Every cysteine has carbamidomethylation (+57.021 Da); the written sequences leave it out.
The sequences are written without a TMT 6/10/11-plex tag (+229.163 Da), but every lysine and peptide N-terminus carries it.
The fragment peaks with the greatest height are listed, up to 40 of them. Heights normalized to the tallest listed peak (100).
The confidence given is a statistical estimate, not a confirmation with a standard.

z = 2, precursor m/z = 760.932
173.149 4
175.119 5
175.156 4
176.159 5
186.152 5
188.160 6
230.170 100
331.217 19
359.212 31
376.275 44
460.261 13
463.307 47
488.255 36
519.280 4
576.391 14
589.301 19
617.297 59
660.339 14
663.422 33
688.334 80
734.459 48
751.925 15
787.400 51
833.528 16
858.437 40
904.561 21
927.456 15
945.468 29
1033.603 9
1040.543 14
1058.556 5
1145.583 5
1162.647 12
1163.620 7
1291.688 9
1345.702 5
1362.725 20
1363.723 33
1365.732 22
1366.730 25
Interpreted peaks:
mz,ion
376.275,y1+
463.307,y2+
576.391,y3+
663.422,y4+
734.459,y5+
833.528,y6+
904.561,y7+
1033.603,y8+
1162.647,y9+
359.212,b1+
488.255,b2+
617.297,b3+
688.334,b4+
787.400,b5+
858.437,b6+
945.468,b7+
1058.556,b8+
1145.583,b9+
927.456,b7-H2O+
1040.543,b8-H2O+
331.217,a1+
460.261,a2+
589.301,a3+
660.339,a4+
751.925,precursor-H2O++
230.170,tag ion
Putative IDs:
- EEEAVASISK	0.99
Modified residues: only the fixed ones
Backbone bonds with an ion: 9 of 9
From protein: E3 ubiquitin-protein ligase RBBP6 (Rbbp6, P97868)

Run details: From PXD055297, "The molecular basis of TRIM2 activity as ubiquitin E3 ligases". Species in the dataset: Homo sapiens and Mus musculus. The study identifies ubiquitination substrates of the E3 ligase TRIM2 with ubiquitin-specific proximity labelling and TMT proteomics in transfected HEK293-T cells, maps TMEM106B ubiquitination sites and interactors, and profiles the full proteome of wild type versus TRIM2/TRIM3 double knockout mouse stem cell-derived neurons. Experimental condition: method: TMT isobaric labelling, high pH reversed-phase fractionation, nanoLC-MS/MS DDA; fraction: fraction 7. Proteolysis: trypsin. Peptides were fragmented with HCD.